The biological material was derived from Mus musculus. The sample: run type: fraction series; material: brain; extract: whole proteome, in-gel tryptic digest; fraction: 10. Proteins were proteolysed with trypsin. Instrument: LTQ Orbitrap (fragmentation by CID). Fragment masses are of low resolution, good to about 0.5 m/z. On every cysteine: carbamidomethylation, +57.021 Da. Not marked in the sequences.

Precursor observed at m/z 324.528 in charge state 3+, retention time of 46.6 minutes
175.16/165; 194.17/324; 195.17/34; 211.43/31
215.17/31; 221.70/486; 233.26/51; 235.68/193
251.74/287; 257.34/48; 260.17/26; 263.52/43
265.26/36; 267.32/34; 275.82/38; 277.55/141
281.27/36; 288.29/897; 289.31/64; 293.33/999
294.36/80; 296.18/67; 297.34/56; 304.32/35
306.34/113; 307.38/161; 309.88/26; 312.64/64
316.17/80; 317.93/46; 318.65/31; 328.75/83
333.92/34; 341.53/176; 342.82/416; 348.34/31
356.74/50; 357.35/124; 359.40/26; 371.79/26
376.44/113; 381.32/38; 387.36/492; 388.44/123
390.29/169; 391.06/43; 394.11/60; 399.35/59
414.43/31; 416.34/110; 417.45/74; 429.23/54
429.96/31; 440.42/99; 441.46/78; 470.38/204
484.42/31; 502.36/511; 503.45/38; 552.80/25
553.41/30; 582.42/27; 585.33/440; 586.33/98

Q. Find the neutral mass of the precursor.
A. First m/z − 1.00728, then × 3: 970.562 Da.

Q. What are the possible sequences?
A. KMPLDVLR
Estimated confidence: 0.99

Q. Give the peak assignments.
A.
ion	m/z
b5^2+	293.33
y2	288.29
y4	502.36
y3	387.36
b5	585.33
b6^2+	342.82
y3^2+	194.17
y4^2+	251.74
b4	470.38
b4^2+	235.68
b7-H2O^2+	390.29
y1	175.16
y3 13C	388.44
b5 13C	586.33
y4 13C	503.45
b2	260.17

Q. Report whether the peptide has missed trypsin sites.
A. Missed after K1; count 1.